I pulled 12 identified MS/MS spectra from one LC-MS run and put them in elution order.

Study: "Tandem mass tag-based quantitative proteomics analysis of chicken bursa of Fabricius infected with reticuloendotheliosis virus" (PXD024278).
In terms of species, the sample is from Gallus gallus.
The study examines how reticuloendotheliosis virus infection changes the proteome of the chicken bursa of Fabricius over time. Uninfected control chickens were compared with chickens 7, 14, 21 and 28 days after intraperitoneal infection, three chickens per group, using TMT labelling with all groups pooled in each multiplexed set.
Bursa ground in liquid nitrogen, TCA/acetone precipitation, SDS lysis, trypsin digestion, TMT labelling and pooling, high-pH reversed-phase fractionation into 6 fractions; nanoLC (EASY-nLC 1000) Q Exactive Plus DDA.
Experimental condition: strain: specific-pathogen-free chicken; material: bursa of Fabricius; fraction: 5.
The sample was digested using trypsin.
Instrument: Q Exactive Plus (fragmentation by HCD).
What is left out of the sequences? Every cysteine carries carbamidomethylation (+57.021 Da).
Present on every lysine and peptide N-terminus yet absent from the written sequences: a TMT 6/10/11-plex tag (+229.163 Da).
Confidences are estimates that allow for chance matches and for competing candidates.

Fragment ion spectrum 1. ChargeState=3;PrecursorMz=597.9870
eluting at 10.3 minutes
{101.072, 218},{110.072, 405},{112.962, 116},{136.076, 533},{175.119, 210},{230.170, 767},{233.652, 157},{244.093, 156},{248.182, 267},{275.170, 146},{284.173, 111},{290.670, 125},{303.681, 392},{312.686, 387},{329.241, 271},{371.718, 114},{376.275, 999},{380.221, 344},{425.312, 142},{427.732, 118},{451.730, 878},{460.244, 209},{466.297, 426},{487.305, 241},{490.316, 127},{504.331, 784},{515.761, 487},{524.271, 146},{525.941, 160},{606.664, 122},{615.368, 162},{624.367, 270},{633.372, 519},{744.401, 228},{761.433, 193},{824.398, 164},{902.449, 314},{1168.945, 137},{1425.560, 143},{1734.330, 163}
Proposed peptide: VHTGYDQQEQK picked at isotope +1 (confidence 99%)
Source protein: non-specific serine/threonine protein kinase (PAK4, A0A8V0Y955)
Taxon: Gallus gallus
Peak annotations: 376.275 y1, 504.331 y2, 633.372 y3, 761.433 y4, 329.241 b1, 466.297 b2, 233.652 b2++, 284.173 b3++, 624.367 b4, 312.686 b4++, 902.449 b6, 451.730 b6++, 515.761 b7++, 487.305 y2-NH3, 615.368 y3-H2O, 744.401 y4-NH3, 275.170 b3-H2O++, 303.681 b4-H2O++, 244.093 int(DQ), 101.072 imm Q, 110.072 imm H, 136.076 imm Y, 230.170 cleaved tag

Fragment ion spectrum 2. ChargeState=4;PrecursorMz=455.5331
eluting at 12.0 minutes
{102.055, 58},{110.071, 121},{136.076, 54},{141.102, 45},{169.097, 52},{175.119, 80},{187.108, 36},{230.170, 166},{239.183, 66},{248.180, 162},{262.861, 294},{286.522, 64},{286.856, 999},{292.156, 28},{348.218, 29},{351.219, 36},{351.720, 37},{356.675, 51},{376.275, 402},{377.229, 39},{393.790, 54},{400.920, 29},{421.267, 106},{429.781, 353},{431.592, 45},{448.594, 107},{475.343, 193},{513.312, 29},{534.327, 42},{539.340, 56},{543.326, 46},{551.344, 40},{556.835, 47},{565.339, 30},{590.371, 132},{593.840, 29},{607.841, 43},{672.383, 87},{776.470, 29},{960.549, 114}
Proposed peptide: RKDPSSVDVK picked at isotope +1 (confidence 99%)
Source protein: Tyrosine-protein phosphatase non-receptor type 1 (PTPN1, O13016)
Taxon: Gallus gallus
Peak annotations: 376.275 y1, 475.343 y2, 590.371 y3, 776.470 y5, 960.549 y7, 429.781 b3++, 286.856 b3+++, 348.218 b5+++, 565.339 b6++, 377.229 b6+++, 672.383 b8++, 448.594 b8+++, 421.267 b3-NH3++, 513.312 b5-NH3++, 169.097 int(SV-H2O), 187.108 int(SV), 230.170 cleaved tag

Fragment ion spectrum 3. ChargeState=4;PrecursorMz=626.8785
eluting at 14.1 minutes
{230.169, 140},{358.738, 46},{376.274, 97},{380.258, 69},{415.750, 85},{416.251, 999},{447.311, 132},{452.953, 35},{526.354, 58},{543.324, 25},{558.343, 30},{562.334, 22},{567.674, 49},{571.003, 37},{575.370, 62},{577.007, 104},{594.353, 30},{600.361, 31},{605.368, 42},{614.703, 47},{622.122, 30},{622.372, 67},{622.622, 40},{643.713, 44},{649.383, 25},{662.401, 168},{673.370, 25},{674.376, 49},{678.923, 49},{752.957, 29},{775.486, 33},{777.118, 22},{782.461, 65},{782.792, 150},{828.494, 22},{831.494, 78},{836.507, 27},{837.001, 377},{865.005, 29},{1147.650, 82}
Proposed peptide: KEDPAKPSSTISQAK picked at isotope +1 (confidence 99%)
Peak annotations: 376.274 y1, 447.311 y2, 575.370 y3, 662.401 y4, 775.486 y5, 1147.650 y9, 752.957 y10++, 837.001 y12++, 358.738 b2++, 831.494 b3, 416.251 b3++, 678.923 b6++, 452.953 b6+++, 543.324 b9+++, 865.005 b10++, 577.007 b10+++, 614.703 b11+++, 643.713 b12+++, 828.494 y12-NH3++, 622.122 precursor-H2O++++, 622.372 precursor-NH3++++, 526.354 int(PAK), 230.169 cleaved tag, 622.622 precursor-NH3++++ 13C

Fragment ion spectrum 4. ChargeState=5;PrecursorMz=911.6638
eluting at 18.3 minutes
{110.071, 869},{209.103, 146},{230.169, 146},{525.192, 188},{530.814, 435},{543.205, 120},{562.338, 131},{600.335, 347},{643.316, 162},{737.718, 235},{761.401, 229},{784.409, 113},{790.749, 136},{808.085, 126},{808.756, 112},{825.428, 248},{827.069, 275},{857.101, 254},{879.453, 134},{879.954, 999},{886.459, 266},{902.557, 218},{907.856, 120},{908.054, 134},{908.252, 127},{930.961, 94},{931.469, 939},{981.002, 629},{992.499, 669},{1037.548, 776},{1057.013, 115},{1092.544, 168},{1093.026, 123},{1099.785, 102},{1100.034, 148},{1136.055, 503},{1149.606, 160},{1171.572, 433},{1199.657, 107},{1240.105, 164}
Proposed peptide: DVQMKPGSSSSSPDVLHASAEPDTQVEDAQKPEAGNR picked at isotope +2 (confidence 90%)
Source protein: Chloride channel CLIC-like protein 1 (CLCC1, F1P073)
Taxon: Gallus gallus
Peak annotations: 643.316 y6, 1199.657 y9, 600.335 y9++, 886.459 y14++, 992.499 y16++, 1057.013 y17++, 1092.544 y18++, 1136.055 y19++, 1171.572 y20++, 1240.105 y21++, 827.069 y21+++, 530.814 b5++, 825.428 b12++, 931.469 b14++, 981.002 b15++, 1037.548 b16++, 737.718 b17+++, 761.401 b18+++, 857.101 b21+++, 907.856 precursor-NH3^5, 209.103 int(HA), 110.071 imm H, 230.169 cleaved tag, 908.054 precursor-NH3^5 13C, 908.252 precursor-NH3^5 13C2

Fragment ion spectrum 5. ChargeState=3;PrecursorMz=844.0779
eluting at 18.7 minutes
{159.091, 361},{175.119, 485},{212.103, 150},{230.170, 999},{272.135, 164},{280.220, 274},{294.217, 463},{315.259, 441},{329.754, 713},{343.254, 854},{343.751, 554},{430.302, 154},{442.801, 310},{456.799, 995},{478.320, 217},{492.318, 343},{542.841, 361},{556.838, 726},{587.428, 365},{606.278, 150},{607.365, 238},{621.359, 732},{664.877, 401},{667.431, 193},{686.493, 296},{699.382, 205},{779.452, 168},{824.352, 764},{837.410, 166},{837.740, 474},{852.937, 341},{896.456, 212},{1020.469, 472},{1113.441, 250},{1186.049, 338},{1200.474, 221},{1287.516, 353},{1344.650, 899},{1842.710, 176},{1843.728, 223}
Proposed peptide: KVPEAEESSSSDSMWMNR picked at isotope +2 (confidence 99%)
Source protein: Cohesin subunit SA (STAG2, A0A8V0YJI9)
Taxon: Gallus gallus
Peak annotations: 175.119 y1, 606.278 y4, 824.352 y6, 1113.441 y9, 1200.474 y10, 1287.516 y11, 1842.710 y16, 587.428 b1, 294.217 b1++, 686.493 b2, 343.751 b2++, 456.799 b4++, 492.318 b5++, 556.838 b6++, 621.359 b7++, 664.877 b8++, 852.937 b12++, 896.456 b13++, 272.135 y2-NH3, 699.382 b9-H2O++, 837.410 precursor-H2O+++, 837.740 precursor-NH3+++, 159.091 imm W, 230.170 cleaved tag, 1843.728 y16 13C

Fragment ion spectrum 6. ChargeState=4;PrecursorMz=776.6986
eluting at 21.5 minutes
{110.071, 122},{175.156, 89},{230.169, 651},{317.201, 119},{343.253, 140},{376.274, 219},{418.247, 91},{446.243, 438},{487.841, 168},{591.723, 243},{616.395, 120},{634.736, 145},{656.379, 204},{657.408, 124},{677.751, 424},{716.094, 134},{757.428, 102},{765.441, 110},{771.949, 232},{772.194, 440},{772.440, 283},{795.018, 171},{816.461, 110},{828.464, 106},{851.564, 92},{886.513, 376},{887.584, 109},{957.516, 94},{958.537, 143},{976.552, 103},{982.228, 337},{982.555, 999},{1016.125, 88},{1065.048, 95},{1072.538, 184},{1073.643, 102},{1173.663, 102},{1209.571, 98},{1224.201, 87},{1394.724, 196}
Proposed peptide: SEPLTAEDEEALKQEQLKK picked at isotope +1 (confidence 99%)
Source protein: Bromodomain adjacent to zinc finger domain protein 1A (BAZ1A, A0A8V0XR86)
Taxon: Gallus gallus
Peak annotations: 376.274 y1, 487.841 y4++, 616.395 y6++, 795.018 y7++, 851.564 y8++, 591.723 y9+++, 634.736 y10+++, 1016.125 y11++, 677.751 y11+++, 1073.643 y12++, 716.094 y12+++, 1173.663 y14++, 1224.201 y15++, 816.461 y15+++, 886.513 y17+++, 317.201 b1, 446.243 b2, 656.379 b4, 757.428 b5, 828.464 b6, 957.516 b7, 1072.538 b8, 1065.048 b15++, 418.247 a2, 771.949 precursor-H2O++++, 772.194 precursor-NH3++++, 230.169 cleaved tag, 772.440 precursor-NH3++++ 13C

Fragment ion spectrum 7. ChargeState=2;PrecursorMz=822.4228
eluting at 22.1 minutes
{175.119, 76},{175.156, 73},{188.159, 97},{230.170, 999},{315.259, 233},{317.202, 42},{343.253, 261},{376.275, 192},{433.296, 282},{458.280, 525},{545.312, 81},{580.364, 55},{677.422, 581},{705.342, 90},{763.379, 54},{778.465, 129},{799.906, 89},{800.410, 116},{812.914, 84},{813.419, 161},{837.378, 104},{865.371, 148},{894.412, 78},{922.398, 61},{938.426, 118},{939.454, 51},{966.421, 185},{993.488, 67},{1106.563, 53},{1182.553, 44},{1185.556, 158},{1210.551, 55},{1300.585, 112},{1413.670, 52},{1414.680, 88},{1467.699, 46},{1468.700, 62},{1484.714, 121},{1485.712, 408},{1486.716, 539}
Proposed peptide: IDSCCTPFGK picked at isotope +1 (confidence 99%)
Source protein: DNA mismatch repair protein Msh6 (MSH6, E1BYJ2)
Taxon: Gallus gallus
Peak annotations: 376.275 y1, 433.296 y2, 580.364 y3, 677.422 y4, 778.465 y5, 1185.556 y8, 1300.585 y9, 343.253 b1, 458.280 b2, 545.312 b3, 705.342 b4, 865.371 b5, 966.421 b6, 1210.551 b8, 315.259 a1, 837.378 a5, 938.426 a6, 1182.553 a8, 812.914 precursor-H2O++, 230.170 cleaved tag, 813.419 precursor-H2O++ 13C

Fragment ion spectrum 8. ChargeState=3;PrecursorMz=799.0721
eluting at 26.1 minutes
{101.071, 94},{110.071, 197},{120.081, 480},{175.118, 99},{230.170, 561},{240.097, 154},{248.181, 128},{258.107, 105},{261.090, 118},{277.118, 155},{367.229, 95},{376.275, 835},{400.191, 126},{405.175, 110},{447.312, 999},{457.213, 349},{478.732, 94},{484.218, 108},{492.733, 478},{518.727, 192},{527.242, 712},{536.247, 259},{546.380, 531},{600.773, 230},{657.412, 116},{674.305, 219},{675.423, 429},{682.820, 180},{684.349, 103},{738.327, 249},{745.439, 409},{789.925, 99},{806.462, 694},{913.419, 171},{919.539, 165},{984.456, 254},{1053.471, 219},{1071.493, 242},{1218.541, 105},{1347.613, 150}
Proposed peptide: HTSEDNASFEQIMEVAK picked at isotope +1 (confidence 99%)
Source protein: DiGeorge syndrome critical region 14 (DGCR14, A0A8V0ZV89)
Taxon: Gallus gallus
Peak annotations: 376.275 y1, 447.312 y2, 546.380 y3, 675.423 y4, 806.462 y5, 919.539 y6, 367.229 b1, 684.349 b4, 400.191 b5++, 913.419 b6, 457.213 b6++, 984.456 b7, 492.733 b7++, 1071.493 b8, 536.247 b8++, 674.305 b10++, 738.327 b11++, 657.412 y4-H2O, 484.218 b7-NH3++, 1053.471 b8-H2O, 527.242 b8-H2O++, 600.773 b9-H2O++, 240.097 int(EQ-H2O), 258.107 int(EQ), 261.090 int(ME), 277.118 int(FE), 405.175 int(FEQ), 101.071 imm Q, 110.071 imm H, 120.081 imm F, 230.170 cleaved tag

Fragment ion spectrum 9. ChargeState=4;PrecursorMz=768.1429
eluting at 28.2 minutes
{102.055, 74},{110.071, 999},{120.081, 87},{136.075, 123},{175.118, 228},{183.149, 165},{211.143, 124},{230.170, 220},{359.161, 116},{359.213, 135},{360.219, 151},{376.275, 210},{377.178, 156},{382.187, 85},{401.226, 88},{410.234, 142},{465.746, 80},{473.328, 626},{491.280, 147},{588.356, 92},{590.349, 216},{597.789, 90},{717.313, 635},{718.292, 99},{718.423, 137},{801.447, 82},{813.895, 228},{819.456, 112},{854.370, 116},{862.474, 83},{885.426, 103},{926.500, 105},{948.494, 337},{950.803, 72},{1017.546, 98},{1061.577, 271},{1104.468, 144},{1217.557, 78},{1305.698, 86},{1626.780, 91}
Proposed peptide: NFVQTELPFHPLAQISYHPQDSDR picked at isotope +1 (confidence 99%)
Source protein: Sortilin (SORT1, A0A8V0ZV62)
Taxon: Gallus gallus
Peak annotations: 175.118 y1, 377.178 y3, 717.313 y6, 359.161 y6++, 854.370 y7, 1104.468 y9, 1217.557 y10, 1626.780 y14, 813.895 y14++, 491.280 b2, 590.349 b3, 819.456 b5, 948.494 b6, 1061.577 b7, 1305.698 b9, 862.474 b13++, 926.500 b14++, 801.447 b5-H2O, 1017.546 b16-H2O++, 183.149 int(LP-CO), 211.143 int(LP), 382.187 int(PFH), 102.055 imm E, 110.071 imm H, 120.081 imm F, 136.075 imm Y, 230.170 cleaved tag

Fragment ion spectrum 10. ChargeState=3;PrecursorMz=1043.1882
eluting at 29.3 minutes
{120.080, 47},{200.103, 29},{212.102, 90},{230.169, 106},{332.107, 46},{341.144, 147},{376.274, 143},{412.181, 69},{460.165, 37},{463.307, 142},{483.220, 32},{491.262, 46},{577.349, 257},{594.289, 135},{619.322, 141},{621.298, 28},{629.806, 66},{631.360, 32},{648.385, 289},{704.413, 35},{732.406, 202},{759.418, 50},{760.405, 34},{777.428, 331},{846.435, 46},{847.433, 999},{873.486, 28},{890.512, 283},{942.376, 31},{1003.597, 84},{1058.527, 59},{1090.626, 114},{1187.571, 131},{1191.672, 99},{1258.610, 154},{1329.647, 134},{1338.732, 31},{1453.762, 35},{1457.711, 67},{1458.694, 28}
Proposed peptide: SSSQLDPNEAAQSEDFTSLLEANSK picked at isotope +1 (confidence 99%)
Source protein: Wings apart-like protein homolog (WAPL, A0A8V0Y6K3)
Taxon: Gallus gallus
Peak annotations: 376.274 y1, 463.307 y2, 577.349 y3, 648.385 y4, 777.428 y5, 890.512 y6, 1003.597 y7, 1090.626 y8, 1191.672 y9, 1338.732 y10, 1453.762 y11, 491.262 b3, 619.322 b4, 732.406 b5, 847.433 b6, 1058.527 b8, 1187.571 b9, 1258.610 b10, 1329.647 b11, 1457.711 b12, 631.360 y4-NH3, 759.418 y5-H2O, 760.405 y5-NH3, 873.486 y6-NH3, 704.413 a5, 200.103 int(AQ), 212.102 int(PN), 332.107 int(SED), 341.144 int(PNE), 412.181 int(PNEA), 460.165 int(QSED), 483.220 int(PNEAA), 120.080 imm F, 230.169 cleaved tag

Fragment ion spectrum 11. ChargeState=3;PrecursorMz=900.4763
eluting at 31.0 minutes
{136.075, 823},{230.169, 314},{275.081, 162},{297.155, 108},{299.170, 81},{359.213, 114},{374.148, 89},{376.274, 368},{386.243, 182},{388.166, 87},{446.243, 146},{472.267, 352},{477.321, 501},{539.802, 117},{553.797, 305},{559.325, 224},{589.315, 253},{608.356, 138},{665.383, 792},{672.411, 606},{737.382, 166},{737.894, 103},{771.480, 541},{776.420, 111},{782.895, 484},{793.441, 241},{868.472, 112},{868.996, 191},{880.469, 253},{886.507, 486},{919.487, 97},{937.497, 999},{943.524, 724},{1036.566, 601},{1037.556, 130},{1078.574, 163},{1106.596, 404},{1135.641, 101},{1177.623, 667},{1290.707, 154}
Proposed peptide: ESILVN[Deamidated]GYALNCVVGSQGMTK (confidence 99%)
Precursor mass error: -0.2 ppm
Source protein: T-complex protein 1 subunit alpha (TCP1, Q5ZMG9)
Taxon: Gallus gallus
Peak annotations: 376.274 y1, 477.321 y2, 608.356 y3, 665.383 y4, 793.441 y5, 880.469 y6, 937.497 y7, 1036.566 y8, 1135.641 y9, 359.213 b1, 446.243 b2, 559.325 b3, 672.411 b4, 771.480 b5, 886.507 b6, 943.524 b7, 1106.596 b8, 1177.623 b9, 1290.707 b10, 776.420 y5-NH3, 919.487 y7-H2O, 275.081 int(NC), 299.170 int(ALN), 374.148 int(NCV), 388.166 int(LNC), 136.075 imm Y, 230.169 cleaved tag

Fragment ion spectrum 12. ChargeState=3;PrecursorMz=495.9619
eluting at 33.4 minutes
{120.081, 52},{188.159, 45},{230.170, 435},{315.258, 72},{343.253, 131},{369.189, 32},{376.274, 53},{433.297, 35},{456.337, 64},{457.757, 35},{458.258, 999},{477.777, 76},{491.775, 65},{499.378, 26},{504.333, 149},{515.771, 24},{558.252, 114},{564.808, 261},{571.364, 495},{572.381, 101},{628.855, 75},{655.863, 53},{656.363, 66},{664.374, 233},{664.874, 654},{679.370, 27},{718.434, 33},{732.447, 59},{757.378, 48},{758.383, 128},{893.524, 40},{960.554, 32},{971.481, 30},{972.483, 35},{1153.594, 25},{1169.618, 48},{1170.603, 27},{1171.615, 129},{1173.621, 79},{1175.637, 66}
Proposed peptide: LIDFLEAGK plus a sodium ion in place of a proton (+21.982 Da), site not determined (confidence 90%)
Peak annotations: 376.274 y1, 433.297 y2, 504.333 y3, 458.258 y6++, 515.771 y7++, 343.253 b1, 456.337 b2, 571.364 b3, 718.434 b4, 315.258 a1, 120.081 imm F, 230.170 cleaved tag